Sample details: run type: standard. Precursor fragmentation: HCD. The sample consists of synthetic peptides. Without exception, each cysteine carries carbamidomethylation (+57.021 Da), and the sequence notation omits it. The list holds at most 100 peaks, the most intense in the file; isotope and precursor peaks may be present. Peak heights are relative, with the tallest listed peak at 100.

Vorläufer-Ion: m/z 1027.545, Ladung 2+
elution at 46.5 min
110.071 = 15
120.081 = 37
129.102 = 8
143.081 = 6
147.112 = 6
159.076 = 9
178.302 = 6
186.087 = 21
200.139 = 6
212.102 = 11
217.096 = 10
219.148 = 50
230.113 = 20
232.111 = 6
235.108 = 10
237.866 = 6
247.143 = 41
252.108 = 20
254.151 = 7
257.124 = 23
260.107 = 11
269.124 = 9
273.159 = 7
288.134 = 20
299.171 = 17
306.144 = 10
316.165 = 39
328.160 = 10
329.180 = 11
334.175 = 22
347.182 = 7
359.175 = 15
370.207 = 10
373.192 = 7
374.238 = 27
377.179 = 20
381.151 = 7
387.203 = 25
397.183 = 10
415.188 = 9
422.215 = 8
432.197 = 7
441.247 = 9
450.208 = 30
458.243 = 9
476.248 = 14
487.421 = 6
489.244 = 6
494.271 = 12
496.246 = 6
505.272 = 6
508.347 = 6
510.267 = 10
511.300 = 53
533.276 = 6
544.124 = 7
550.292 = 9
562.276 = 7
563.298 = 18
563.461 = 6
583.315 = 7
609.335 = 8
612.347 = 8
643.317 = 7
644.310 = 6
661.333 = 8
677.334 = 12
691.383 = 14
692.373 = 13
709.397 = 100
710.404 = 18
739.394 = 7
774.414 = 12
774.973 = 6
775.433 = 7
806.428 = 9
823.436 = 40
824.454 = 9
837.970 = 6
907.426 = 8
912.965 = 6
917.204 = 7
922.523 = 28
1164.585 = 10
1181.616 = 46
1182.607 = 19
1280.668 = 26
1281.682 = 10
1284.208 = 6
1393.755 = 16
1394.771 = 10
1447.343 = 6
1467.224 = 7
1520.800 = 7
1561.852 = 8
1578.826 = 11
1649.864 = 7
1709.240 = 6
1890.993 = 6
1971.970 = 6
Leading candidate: VFSAAGQLVCVVNPTHNLK [high, 99%]
Elemental formula: C91H148N26O26S
Monoisotopic mass: 2053.0779 Da
Explained intensity: 76%
Backbone bonds with an ion: 15 of 18
Measured neutral mass: 2053.075 Da
Stretches of unproven order: V1-F2, C10-V11, N17-L18
Fragment annotation: imm. H at 110.071 | imm. F at 120.081 | y1-H2O+ at 129.102 | AA internal at 143.081 | y1+ at 147.112 | SA internal at 159.076 | GQ internal at 186.087 | NP internal at 212.102 | FS-H2O internal at 217.096 | a2+ at 219.148 | SAA internal at 230.113 | VC-CO internal at 232.111 | FS internal at 235.108 | b2+ at 247.143 | HN internal at 252.108 | AGQ internal at 257.124 | VC internal at 260.107 | FSA-H2O internal at 288.134 | GQL internal at 299.171 | FSA internal at 306.144 | b3-H2O+ at 316.165 | AAGQ internal at 328.160 | b3+ at 334.175 | VCV internal at 359.175 | AGQL internal at 370.207 | LVC internal at 373.192 | y3+ at 374.238 | FSAA internal at 377.179 | b4-H2O+ at 387.203 | NPTH internal at 450.208 | b5-H2O+ at 458.243 | b5+ at 476.248 | y4-NH3+ at 494.271 | a6+ at 505.272 | y4+ at 511.300 | b6+ at 533.276 | y5+ at 612.347 | b7-H2O+ at 643.317 | b7-NH3+ at 644.310 | b7+ at 661.333 | y6-H2O+ at 691.383 | y6-NH3+ at 692.373 | y6+ at 709.397 | y6+ iso1 at 710.404 | b8+ at 774.414 | y7-NH3+ at 806.428 | y7+ at 823.436 | y8+ at 922.523 | y10-NH3+ at 1164.585 | y10+ at 1181.616 | y11+ at 1280.668 | y11+ iso1 at 1281.682 | y12+ at 1393.755 | y12+ iso1 at 1394.771 | y14+ at 1578.826 | y15+ at 1649.864